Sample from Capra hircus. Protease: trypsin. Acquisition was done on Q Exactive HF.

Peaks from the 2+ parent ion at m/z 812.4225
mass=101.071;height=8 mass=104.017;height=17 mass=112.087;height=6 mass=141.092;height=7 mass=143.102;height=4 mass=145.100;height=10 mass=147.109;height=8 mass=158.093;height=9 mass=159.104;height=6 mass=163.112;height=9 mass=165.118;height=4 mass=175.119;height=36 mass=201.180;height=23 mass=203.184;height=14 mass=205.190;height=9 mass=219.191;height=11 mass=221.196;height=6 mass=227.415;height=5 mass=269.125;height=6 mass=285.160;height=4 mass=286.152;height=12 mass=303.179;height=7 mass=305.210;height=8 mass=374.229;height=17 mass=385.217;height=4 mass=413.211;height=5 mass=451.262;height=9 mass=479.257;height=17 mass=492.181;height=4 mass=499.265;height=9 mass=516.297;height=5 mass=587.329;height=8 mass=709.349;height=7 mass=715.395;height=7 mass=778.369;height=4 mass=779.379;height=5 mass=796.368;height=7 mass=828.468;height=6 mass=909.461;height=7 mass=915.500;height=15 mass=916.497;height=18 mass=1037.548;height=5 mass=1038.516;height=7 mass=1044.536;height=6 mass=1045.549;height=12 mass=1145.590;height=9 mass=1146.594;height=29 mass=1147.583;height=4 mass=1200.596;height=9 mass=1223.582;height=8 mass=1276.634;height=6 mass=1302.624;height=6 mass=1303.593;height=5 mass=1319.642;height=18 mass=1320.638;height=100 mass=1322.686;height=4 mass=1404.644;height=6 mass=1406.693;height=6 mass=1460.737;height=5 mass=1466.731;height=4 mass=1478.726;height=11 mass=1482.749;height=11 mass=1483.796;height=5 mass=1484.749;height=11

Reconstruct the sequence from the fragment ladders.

A neutral mass of 1622.830 Da follows from the precursor at m/z 812.4225 with charge 2+.

y series from the C-terminal end, starting value H2O + H+ (19.018):
y1 175.119: +156.101 = R
y2 303.179: +128.060 = Q
y4 516.297: +213.118 = a gap that fits G + R, or N + V (order open)
y5 587.329: +71.032 = A
y6 715.395: +128.066 = Q
y7 828.468: +113.073 = L/I
y8 915.500: +87.032 = S
y9 1044.536: +129.036 = E
y10 1145.590: +101.054 = T
From: last y ion; to: whole peptide (MH+); difference: 478.25 = a gap, left open

b series, read from the N-terminus, starting from a proton (1.007):
b? 479.257: +478.250 = possibly S + S, after taking off the terminal +304.21
b? 709.349: +230.092 = a gap that fits E + T, or M + V (order open)
b? 796.368: +87.019 = S
b? 909.461: +113.093 = L/I

Sequence with mass gaps: [478.250]TESLQA[213.118]QR. Each L may be isoleucine.

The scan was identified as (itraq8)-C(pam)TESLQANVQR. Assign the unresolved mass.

- (itraq8)-C(pam): calculated 478.252, observed 478.250
- NV: calculated 213.111, observed 213.118
Calculated mass 1622.835 Da; observed 1622.830 Da.

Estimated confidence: fairly confident
Peaks accounted for:
y1: 175.12
y2: 303.18
y4: 516.30
y5: 587.33
y6: 715.40
y7: 828.47
y8: 915.50
y9: 1044.54
y10: 1145.59
b1: 479.26
b3: 709.35
b4: 796.37
b5: 909.46
y1-NH3: 158.09
y2-NH3: 286.15
y3-NH3: 385.22
y4-NH3: 499.27
b4-H2O: 778.37
a1: 451.26
QANV internal: 413.21
imm. Q: 101.07
imm. R-NH3: 112.09
whole tag: 305.21